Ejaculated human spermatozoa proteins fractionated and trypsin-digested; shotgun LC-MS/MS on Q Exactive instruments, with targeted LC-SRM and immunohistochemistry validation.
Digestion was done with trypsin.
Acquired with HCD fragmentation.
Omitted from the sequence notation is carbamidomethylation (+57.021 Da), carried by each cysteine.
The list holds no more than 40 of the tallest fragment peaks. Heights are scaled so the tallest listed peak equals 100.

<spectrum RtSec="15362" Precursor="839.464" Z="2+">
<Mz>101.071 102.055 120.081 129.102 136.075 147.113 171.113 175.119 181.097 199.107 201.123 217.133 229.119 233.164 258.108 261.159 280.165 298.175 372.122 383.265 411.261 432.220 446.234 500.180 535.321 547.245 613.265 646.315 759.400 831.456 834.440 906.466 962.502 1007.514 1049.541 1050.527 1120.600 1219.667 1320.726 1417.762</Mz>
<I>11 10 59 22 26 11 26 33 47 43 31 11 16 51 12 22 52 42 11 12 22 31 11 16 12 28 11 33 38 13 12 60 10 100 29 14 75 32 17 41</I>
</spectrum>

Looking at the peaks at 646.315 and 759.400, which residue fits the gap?
The gap is 113.085, which matches leucine or isoleucine (L/I), residue mass 113.084.

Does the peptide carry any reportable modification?
Modifications to report: none.

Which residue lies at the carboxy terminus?
Arginine (R)

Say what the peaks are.
y1: 175.119
y3: 432.220
y4: 547.245
y5: 646.315
y6: 759.400
y7: 906.466
y8: 1007.514
y9: 1120.600
y10: 1219.667
y12: 1417.762
b2: 261.159
a2: 233.164
internal PT-28: 171.113
internal PT-18: 181.097
internal PT: 199.107
internal TV: 201.123
internal QE: 258.108
internal PTV-18: 280.165
internal PTV: 298.175
internal PTVL: 411.261
Q immonium: 101.071
E immonium: 102.055
F immonium: 120.081

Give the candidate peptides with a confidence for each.
IFPTVLTFLVDQER (confident, 99%)

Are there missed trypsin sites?
The peptide contains none.

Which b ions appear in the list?
b2.

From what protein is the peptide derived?
Cation channel sperm-associated auxiliary subunit beta (CATSPERB, Q9H7T0), residues 353 to 366.

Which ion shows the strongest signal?
Peak at m/z 1007.514, assigned y8: the last 8 residues (TFLVDQER), charge 1+.